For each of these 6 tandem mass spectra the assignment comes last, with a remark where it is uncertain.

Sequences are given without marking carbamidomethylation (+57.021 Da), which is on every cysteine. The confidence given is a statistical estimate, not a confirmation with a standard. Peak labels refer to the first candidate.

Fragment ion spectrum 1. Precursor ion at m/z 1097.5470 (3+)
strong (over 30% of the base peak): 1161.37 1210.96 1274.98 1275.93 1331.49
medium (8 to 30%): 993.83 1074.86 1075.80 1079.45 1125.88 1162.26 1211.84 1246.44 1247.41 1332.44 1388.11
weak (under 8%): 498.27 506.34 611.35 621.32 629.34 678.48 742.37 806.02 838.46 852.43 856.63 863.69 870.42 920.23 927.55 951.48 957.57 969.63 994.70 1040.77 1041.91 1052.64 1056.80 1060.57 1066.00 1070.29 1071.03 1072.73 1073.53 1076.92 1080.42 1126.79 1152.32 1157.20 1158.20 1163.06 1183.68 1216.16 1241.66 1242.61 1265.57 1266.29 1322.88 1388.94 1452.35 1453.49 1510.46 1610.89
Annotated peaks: 506.34 is y4 | 957.57 is y9 | 1241.66 is y12 | 1610.89 is y16 | 806.02 is y16++ | 863.69 is y17++ | 993.83 is y19++ | 1074.86 is y20++ | 1125.88 is y21++ | 1161.37 is y22++ | 1210.96 is y23++ | 1246.44 is y24++ | 1274.98 is y25++ | 1331.49 is y26++ | 1388.11 is y27++ | 1452.35 is y28++ | 629.34 is b6 | 742.37 is b7 | 870.42 is b9 | 969.63 is b10 | 498.27 is b5-H2O | 611.35 is b6-H2O | 852.43 is b9-H2O | 951.48 is b10-H2O | 1242.61 is y12 isotope
Best match: LSADELIGAVATYFLDQGAIGQVHAAGDMTVR isolated at M+1
Conf.: 0.65
Runners-up: LSADELIGAVATYFLDQGAIGQ[+0.9840]VHAAGDMTVR (confidence 0.20); LSADELIGAVATYFLDQ[+0.9840]GAIGQVHAAGDMTVR (confidence 0.15)
The extra dalton could be deamidation or an isotope peak.
From protein: Methanethiol oxidase (CHLRE_13g585000v5, A0A2K3D0M7)
Organism: Chlamydomonas reinhardtii

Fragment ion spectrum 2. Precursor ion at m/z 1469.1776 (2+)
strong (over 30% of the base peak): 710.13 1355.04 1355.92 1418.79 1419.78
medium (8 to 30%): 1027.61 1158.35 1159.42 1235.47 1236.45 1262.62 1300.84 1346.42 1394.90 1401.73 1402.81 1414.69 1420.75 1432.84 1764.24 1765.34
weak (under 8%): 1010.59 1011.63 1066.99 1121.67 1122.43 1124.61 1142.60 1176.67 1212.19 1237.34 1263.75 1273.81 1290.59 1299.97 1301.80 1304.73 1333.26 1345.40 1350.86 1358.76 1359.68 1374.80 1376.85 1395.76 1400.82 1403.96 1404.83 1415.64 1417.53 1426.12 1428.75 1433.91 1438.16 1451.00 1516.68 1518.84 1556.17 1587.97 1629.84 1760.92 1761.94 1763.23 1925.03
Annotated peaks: 1027.61 is y8 | 1304.73 is y10 | 1418.79 is y12 | 710.13 is y12++ | 1158.35 is y19++ | 1355.04 is y22++ | 1290.59 is b10 | 1518.84 is b12 | 1010.59 is y8-NH3 | 1124.61 is y9-NH3 | 1400.82 is y12-H2O | 1401.73 is y12-NH3 | 1516.68 is y13-NH3 | 1629.84 is y14-NH3 | 1760.92 is y15-NH3 | 1142.60 is b9-NH3 | 1262.62 is a10 | 1011.63 is y8-NH3 isotope | 1402.81 is y12-NH3 isotope | 1419.78 is y12 isotope | 1761.94 is y15-NH3 isotope
Best match: LDYTENFLYMLDGGYNPQYRPNPR isolated at M+1
Conf.: 0.90
Runners-up: nothing close
Monoisotopic mass: 2935.3599 Da
From protein: Citrate synthase (CHLRE_03g149100v5, A0A2K3DVJ7)
Organism: Chlamydomonas reinhardtii
Order not fixed by the main ion series: L1-D2, Y3-E5, N6-M10, L11-D12, Y15-N16, P17-R24

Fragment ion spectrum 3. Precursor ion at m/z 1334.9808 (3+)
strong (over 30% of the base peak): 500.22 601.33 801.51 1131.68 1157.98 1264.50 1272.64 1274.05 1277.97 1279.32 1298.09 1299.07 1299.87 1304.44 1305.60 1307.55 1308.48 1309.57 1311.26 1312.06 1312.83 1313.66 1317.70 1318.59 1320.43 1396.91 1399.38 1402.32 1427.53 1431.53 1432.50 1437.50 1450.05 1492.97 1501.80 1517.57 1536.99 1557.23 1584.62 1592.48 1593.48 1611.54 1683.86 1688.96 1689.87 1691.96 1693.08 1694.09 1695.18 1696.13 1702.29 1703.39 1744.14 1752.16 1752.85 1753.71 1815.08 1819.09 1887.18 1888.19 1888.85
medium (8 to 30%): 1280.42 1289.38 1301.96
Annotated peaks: 500.22 is y4 | 601.33 is y5 | 801.51 is y7 | 1157.98 is y23++ | 1277.97 is y26++ | 1688.96 is b16 | 1752.16 is b35++ | 1689.87 is b16 isotope
Best match: LAAGTIEEM[+15.9949]EAWEGLAGAGDALANMAQLAESISLTPQQK isolated at M+1
Conf.: 0.35
Runners-up: LAAGTIEEM[+15.9949]EAWEGLAGAGDALAN[+0.9840]MAQLAESISLTPQQK (confidence 0.10); LAAGTIEEM[+15.9949]EAWEGLAGAGDALANMAQ[+0.9840]LAESISLTPQQK (confidence 0.10)
The extra dalton could be deamidation or an isotope peak.

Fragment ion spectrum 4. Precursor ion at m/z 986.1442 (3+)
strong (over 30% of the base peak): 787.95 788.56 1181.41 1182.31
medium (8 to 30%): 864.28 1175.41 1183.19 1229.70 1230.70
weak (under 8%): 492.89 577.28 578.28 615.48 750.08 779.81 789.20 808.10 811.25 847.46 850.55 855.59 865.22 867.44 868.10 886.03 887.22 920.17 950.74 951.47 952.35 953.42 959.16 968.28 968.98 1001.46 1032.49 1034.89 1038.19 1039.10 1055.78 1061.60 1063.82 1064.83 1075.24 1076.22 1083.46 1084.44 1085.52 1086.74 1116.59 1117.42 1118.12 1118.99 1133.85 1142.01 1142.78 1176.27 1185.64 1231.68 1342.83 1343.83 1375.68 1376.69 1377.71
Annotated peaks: 1229.70 is y11 | 615.48 is y11++ | 864.28 is b16++ | 1175.41 is b11-H2O | 1176.27 is b11-H2O isotope
Best match: KKACAEVGFDSFGTDLPADVSEEELLK isolated at M+1
Conf.: 0.80
Runners-up: nothing close

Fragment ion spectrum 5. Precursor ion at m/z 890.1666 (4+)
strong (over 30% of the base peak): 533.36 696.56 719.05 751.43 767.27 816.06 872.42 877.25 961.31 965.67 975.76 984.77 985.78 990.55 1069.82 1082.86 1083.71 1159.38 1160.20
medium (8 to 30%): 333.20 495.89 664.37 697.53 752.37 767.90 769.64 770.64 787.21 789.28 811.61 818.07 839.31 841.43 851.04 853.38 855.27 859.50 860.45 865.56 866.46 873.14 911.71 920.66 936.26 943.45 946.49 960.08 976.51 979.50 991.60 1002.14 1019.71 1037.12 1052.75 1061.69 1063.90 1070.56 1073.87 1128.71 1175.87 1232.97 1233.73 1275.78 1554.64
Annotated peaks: 333.20 is y3 | 533.36 is y5 | 664.37 is y6 | 751.43 is y7 | 865.56 is y8 | 979.50 is y9 | 859.50 is y16++ | 960.08 is y18++ | 990.55 is b9 | 495.89 is b9++ | 719.05 is b12++ | 769.64 is b13++ | 877.25 is b15++ | 920.66 is b16++ | 984.77 is b18++ | 1082.86 is b20++ | 1175.87 is b21++ | 1232.97 is b22++ | 1070.56 is b10-NH3 | 1233.73 is b11-NH3 | 911.71 is b16-H2O++ | 752.37 is y7 isotope | 866.46 is y8 isotope | 991.60 is b9 isotope
Best match: IRPSSAYNTPYWTTNSGAPVWNNNNSMTVGTR isolated at M+1
Conf.: 0.85
Runners-up: IRPSSAYNTPYWTTN[+0.9840]SGAPVWNNNNSMTVGTR (confidence 0.10)
The extra dalton could be deamidation or an isotope peak.
Monoisotopic mass: 3555.6590 Da
Order not fixed by the main ion series: I1-T9, P10-W12, G17-A18, P19-V20, T28-V29, G30-R32

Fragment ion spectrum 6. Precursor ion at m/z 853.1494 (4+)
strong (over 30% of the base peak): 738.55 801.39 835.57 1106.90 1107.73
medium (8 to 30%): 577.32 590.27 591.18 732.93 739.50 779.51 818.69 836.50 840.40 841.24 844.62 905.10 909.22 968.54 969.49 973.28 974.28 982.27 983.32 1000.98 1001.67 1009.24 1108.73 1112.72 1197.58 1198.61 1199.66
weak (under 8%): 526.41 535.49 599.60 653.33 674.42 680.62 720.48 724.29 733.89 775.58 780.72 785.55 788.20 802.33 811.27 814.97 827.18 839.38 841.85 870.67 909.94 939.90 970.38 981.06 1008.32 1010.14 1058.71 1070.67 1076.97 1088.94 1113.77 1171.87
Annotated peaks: 835.57 is y16++ | 909.22 is y17++ | 973.28 is y18++ | 1106.90 is y21++ | 653.33 is b5 | 839.38 is b6 | 1197.58 is b9 | 732.93 is b12++ | 968.54 is b7 or y26+++ | 1198.61 is b9 isotope
Best match: DRYAFWETQPVAQFTEGSEPAEDGPIDKPK isolated at M+1
Conf.: 0.75
Runners-up: DRYAFWETQPVAQ[+0.9840]FTEGSEPAEDGPIDKPK (confidence 0.10)
The extra dalton could be deamidation or an isotope peak.
From protein: Glycylpeptide N-tetradecanoyltransferase (CHLRE_06g251100v5, A0A2K3DM01)
Organism: Chlamydomonas reinhardtii

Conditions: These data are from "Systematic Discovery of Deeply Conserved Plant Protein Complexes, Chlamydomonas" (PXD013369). The sample was obtained from Chlamydomonas reinhardtii. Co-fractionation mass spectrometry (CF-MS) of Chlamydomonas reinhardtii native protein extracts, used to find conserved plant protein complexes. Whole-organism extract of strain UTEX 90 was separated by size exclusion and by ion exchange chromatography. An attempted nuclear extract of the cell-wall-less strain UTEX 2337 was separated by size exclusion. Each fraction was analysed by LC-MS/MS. Conditions of this sample: run type: fraction series; strain: UTEX 2337 (cell wall-less); material: whole cells; extract: nuclear extract (CelLytic PN kit); method: size exclusion fractionation (BioSep-SEC-s4000), Orbitrap Fusion; fraction: 34. Proteins were proteolysed with trypsin. MS2 resolution: low (0.5 m/z tolerance).